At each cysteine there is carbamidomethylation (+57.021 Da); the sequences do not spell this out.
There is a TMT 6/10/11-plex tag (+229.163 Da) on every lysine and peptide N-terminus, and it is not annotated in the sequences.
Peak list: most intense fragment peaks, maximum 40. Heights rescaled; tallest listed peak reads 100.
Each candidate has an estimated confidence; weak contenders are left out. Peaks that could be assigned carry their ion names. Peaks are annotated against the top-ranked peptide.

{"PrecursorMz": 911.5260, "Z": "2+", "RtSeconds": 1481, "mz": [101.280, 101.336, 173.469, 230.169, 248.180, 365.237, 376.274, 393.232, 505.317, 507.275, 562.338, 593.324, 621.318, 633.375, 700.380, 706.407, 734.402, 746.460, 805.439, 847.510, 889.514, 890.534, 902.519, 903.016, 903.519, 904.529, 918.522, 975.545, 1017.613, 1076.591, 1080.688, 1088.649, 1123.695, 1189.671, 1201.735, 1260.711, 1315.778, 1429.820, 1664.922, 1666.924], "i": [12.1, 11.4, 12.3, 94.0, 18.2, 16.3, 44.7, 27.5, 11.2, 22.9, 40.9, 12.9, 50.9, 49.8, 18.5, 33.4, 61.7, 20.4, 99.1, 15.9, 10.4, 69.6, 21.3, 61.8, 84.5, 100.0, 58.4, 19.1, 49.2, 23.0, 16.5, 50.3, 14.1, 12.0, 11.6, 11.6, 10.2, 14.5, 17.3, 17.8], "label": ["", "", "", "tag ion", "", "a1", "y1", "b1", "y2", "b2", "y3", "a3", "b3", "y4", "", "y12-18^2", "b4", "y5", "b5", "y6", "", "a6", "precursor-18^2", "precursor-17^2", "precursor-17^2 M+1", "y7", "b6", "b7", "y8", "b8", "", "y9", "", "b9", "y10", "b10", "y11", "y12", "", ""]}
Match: YNNLAIGTIAGEK (0.99)
Chemical formula: C76[13C]8H138N18[15N]2O24
Cleavages seen: 12 of 12
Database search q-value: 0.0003
From protein: Acyl-CoA dehydrogenase-like protein (CTHT_0063350, G0SED4)
Protein positions: 75-87

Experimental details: Species: Thermochaetoides thermophila. Conditions of this sample: strain: CGMCC 3.17990; material: mycelium; medium: CCM medium; time: 3 days growth; temperature: 30, 50 and 55 °C mixed in one TMT set; fraction: 12. The protease here was trypsin. MS instrument: Q Exactive Plus | fragmentation: HCD.